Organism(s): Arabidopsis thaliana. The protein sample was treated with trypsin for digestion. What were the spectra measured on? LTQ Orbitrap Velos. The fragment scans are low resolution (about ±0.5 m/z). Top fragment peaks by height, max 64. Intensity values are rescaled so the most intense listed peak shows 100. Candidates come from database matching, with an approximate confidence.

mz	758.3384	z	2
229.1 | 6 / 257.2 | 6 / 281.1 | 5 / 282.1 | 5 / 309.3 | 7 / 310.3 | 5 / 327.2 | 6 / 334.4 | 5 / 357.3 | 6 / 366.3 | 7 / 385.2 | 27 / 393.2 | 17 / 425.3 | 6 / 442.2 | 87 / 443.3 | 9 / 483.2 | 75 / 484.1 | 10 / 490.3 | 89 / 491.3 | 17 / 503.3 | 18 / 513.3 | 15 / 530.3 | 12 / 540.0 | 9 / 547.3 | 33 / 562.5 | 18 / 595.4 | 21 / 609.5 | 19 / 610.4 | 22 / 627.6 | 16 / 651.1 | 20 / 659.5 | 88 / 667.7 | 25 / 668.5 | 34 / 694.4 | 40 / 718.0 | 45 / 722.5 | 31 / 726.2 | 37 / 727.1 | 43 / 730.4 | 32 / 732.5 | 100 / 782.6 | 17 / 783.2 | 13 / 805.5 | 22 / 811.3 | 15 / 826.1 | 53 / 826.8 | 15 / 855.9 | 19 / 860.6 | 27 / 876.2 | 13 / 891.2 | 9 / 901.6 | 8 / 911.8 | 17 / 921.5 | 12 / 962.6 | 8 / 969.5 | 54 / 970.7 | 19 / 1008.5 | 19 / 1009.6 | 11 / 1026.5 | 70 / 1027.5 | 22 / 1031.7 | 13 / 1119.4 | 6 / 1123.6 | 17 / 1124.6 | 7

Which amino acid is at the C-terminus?
Y, that is, tyrosine.

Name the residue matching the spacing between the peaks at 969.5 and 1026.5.
That is a gap of 57.0, so it matches glycine (G) (residue mass 57.0).

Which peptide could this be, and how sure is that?
VPHGGM[+15.9949]YPNGPPNY
Confidence in the match: very high, 98%

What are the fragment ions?
y3 +PNY 393.2
y4 +P 490.3
y5 +G 547.3
y8 +YPN 921.5
b3 +VPH 334.4
b6 +GGM[+15.9949] 595.4
b9 +YPN 969.5
b10 +G 1026.5
b11 +P 1123.6
b11^2 562.5
y5-NH3 530.3
b10-H2O 1008.5
y4 M+1 491.3
b9 M+1 970.7
b10-H2O M+1 1009.6
b10 M+1 1027.5
b11 M+1 1124.6

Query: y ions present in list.
y3, y4, y5 and y8.